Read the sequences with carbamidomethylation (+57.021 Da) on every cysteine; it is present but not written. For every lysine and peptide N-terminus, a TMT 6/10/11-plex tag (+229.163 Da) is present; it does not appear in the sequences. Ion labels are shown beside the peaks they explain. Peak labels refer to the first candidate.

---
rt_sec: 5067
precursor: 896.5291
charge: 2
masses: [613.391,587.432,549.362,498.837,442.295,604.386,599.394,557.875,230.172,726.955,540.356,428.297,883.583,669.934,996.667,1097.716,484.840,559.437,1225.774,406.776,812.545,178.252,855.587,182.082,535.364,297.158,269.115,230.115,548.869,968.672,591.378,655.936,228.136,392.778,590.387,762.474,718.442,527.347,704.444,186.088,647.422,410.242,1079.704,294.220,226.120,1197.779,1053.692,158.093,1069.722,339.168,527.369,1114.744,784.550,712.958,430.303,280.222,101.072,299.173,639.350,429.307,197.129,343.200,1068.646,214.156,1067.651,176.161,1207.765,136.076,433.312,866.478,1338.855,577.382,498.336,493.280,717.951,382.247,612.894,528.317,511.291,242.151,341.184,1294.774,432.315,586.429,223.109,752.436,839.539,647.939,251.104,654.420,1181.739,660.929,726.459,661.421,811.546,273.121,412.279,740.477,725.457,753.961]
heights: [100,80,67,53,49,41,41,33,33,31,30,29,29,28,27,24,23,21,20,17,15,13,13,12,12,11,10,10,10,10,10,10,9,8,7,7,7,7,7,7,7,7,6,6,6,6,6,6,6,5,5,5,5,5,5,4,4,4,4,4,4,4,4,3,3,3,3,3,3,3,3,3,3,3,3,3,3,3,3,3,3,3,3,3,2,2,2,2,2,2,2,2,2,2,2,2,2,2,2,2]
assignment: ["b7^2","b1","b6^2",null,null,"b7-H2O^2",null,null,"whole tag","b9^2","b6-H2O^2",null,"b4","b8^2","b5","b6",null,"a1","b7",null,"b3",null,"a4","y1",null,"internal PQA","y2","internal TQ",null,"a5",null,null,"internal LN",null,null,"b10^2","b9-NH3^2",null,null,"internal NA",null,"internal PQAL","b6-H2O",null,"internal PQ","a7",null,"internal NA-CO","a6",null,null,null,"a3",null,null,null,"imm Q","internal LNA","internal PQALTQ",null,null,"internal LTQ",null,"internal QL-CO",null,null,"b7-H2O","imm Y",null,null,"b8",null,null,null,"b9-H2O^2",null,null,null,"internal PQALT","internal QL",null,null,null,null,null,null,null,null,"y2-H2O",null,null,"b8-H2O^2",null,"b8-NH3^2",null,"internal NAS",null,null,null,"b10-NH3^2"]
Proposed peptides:
  KPQALTQLNASY (almost certain, 99%)
Modifications: only the fixed ones
Elemental formula: C75[13C]8H136N18[15N]2O23
Calculated monoisotopic mass: 1791.0296 Da
Mass error: +7.8 ppm
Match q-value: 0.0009
Source protein: Aliphatic sulfonates family ABC transporter, periplsmic ligand-binding protein (Dhaf_3641, B8FQX1)
Residues: 36-47
Taxon: Desulfitobacterium hafniense
Precursor neutral mass: 1791.044 Da
Peptide ends: one end was not made by the enzyme
Stretches of unproven order: P2-Q3

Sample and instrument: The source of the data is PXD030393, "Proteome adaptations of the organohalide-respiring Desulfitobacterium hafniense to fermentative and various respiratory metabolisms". The sample comes from Desulfitobacterium hafniense DCB-2. Sample details: strain: DCB-2; material: cells; extract: OFF-Gel peptide fraction; fraction: 11. The protease used was trypsin. Spectra were recorded on Orbitrap Fusion Lumos using HCD fragmentation.